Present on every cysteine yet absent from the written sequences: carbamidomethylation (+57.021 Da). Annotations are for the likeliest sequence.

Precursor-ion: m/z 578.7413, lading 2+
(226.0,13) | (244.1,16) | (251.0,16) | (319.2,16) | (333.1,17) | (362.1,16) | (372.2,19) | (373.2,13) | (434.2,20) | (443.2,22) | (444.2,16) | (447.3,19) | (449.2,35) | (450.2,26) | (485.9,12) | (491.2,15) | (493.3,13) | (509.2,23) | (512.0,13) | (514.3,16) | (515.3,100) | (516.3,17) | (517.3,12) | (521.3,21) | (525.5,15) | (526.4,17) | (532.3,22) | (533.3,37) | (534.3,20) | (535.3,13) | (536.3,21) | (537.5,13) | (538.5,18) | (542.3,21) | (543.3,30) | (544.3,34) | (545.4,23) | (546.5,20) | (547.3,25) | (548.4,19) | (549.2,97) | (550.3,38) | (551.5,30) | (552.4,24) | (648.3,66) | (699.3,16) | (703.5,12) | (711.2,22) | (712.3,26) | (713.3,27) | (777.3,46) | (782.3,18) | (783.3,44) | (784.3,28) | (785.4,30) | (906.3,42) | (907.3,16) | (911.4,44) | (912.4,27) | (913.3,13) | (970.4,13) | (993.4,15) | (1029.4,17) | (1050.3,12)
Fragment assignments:
- b2, 251.0
- y3, 319.2
- b3-H2O, 362.1
- y4, 434.2
- b4-H2O, 491.2
- b4, 509.2
- y5, 549.2
- y5 iso1, 550.3
- y6, 648.3
- y7, 777.3
- y8, 906.3
- y8 iso1, 907.3
- y9, 993.4
Putative peptide: YSEEVDDGSR
Certainty: almost certain
Mods: none
Chemical formula: C46H69N13O22
Precursor error: +0.0 ppm
Share of listed intensity explained: 27%
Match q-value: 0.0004
Protein: Uncharacterized protein (TCDM_00928, V5BVD3)
Location: 385-394
Taxon: Trypanosoma cruzi
Stretches of unproven order: G8-R10

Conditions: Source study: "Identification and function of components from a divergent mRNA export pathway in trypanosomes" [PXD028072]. Sample source (organism): Trypanosoma cruzi Dm28c. Experimental condition: strain: Dm28c; genotype: wild type. Proteolysis was carried out with trypsin. The instrument used was LTQ Orbitrap XL ETD. Expect fragment mass errors of up to 0.5 m/z.